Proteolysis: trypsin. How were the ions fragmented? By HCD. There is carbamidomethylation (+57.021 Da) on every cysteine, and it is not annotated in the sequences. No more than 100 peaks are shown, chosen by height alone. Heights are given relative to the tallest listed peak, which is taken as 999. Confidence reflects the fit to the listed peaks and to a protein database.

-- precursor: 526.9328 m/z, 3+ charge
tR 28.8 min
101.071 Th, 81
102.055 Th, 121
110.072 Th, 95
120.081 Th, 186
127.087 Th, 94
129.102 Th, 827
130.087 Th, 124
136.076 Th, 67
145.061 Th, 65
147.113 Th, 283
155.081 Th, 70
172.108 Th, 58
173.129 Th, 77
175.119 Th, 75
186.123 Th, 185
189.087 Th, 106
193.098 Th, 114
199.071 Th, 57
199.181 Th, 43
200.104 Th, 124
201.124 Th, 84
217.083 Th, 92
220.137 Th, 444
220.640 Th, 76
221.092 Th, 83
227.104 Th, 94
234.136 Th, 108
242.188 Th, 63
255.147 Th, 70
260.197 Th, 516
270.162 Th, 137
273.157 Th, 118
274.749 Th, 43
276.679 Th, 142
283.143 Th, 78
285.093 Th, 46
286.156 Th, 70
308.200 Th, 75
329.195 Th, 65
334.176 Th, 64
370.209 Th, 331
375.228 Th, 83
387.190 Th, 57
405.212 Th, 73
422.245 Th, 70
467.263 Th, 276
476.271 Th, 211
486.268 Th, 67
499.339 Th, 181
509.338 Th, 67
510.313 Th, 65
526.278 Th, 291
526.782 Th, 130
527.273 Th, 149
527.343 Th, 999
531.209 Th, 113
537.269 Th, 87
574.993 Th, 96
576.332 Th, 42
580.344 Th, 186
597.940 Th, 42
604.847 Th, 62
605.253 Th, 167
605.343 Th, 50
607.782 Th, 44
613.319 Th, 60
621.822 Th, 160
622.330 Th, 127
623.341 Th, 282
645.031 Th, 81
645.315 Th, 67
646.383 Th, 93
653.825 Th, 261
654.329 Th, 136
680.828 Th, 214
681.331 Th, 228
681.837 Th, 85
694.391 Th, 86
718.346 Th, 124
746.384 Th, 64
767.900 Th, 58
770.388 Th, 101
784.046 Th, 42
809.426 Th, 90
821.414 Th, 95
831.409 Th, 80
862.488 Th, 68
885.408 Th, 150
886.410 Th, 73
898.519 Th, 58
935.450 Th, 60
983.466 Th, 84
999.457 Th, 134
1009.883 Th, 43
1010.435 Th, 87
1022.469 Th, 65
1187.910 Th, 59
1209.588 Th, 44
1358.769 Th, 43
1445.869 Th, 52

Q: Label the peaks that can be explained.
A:
mz,ion
147.113,y1
260.197,y2
375.228,y3
476.271,y4
623.341,y5
770.388,y6
885.408,y7
999.457,y8
1209.588,y10
653.825,y11(2+)
746.384,y13(2+)
145.061,b2
273.157,b3
370.209,b4
467.263,b5
234.136,b5(2+)
580.344,b6
694.391,b7
809.426,b8
405.212,b8(2+)
129.102,y1-18
130.087,y1-17
242.188,y2-18
935.450,y8-64
621.822,y11-64(2+)
645.315,y11-17(2+)
255.147,b3-18
308.200,int. PPI
537.269,int. PPIND
120.081,immonium F
654.329,y11(2+) M+1
886.410,y7 M+1

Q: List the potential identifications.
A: SGKPPINDM(ox)FTDLK (0.99)

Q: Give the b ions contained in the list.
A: b2, b3, b4, b5, b6, b7 and b8.

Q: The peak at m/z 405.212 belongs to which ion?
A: You are looking at b8(2+) at m/z 405.212, which corresponds to the first 8 residues (SGKPPIND), charge 2+.

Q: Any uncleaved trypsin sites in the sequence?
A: Missed sites: 0.